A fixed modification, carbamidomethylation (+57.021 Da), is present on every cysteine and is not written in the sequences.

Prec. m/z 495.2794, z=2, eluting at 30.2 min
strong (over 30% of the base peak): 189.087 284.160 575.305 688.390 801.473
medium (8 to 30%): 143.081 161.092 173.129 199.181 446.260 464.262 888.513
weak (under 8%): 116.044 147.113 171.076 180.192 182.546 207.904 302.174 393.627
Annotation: 147.113 [y1], 161.092 [a2], 171.076 [b2-H2O], 189.087 [b2], 284.160 [b3-H2O], 302.174 [b3], 446.260 [y4], 575.305 [y5], 688.390 [y6], 801.473 [y7], 888.513 [y8]
Best hit: TSLIQ[+0.9840]GLQ[+0.9840]K (confidence 0.99)
PTMs: deamidation on Q5 and deamidation on Q8 | Chemical formula: C43H76N10O16 | Calculated mass: 988.5441 Da | Precursor error: +0.2 ppm | Intensity explained: 85% | Bond coverage: 6 of 8 | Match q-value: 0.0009 | Stretches of unproven order: G6-Q8

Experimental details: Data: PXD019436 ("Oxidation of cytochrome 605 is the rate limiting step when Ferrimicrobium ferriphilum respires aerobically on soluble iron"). Taxon: Ferrimicrobium acidiphilum DSM 19497. Recorded for this sample: strain: DSM 19497; material: cells. For digestion, trypsin was used. Fragmentation by HCD; spectra measured on Orbitrap Fusion.